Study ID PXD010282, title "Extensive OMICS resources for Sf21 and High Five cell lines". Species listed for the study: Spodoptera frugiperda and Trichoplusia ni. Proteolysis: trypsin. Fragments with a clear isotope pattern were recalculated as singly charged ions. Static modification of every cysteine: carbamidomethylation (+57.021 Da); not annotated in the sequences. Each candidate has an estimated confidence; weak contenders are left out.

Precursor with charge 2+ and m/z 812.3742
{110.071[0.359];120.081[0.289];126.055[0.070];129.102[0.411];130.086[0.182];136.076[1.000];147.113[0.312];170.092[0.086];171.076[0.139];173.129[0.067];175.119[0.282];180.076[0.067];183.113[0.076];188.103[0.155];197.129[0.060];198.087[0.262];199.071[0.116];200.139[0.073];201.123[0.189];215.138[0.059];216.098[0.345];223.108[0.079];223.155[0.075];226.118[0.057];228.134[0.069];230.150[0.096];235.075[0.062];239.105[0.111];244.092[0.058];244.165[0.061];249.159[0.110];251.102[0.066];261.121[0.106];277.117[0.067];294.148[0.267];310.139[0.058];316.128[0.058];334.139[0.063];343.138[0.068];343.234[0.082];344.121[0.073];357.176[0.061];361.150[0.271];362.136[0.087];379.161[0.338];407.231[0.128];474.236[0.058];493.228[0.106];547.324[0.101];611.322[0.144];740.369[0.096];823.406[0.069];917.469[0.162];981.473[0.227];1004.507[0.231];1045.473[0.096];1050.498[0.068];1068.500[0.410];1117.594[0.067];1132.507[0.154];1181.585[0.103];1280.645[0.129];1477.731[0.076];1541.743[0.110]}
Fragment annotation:
* 120.081 = immonium F
* 129.102 = y1-H2O
* 130.086 = y1-NH3
* 136.076 = immonium Y
* 147.113 = y1
* 173.129 = int LS-CO
* 183.113 = int LS-H2O
* 188.103 = a2
* 198.087 = b2-H2O
* 199.071 = b2-NH3
* 201.123 = int LS
* 216.098 = b2
* 223.108 = int SY-CO
* 230.150 = y2-CH4SO
* 251.102 = int SY
* 294.148 = y2
* 316.128 = int EGF-H2O
* 334.139 = int EGF
* 343.234 = y3-CH4SO
* 361.150 = b3-H2O
* 362.136 = b3-NH3
* 379.161 = b3
* 407.231 = y3
* 474.236 = b4-H2O
* 547.324 = y5-CH4SO
* 611.322 = y5
* 740.369 = y6
* 823.406 = y7-CH4SO
* 981.473 = y9-CH4SO
* 1045.473 = y9
* 1068.500 = y10-CH4SO
* 1132.507 = y10
* 1181.585 = y11-CH4SO
Plausible peptides:
- QSYLSGTM[+15.9949]EGFLM[+15.9949]K [high, 99%]
Mods: oxidation on M8 and oxidation on M13 | Chemical formula: C70H110N16O24S2 | Precursor mass error: +1.1 ppm | Residues whose order the peaks leave open: Q1-S2, G6-M8, G10-F11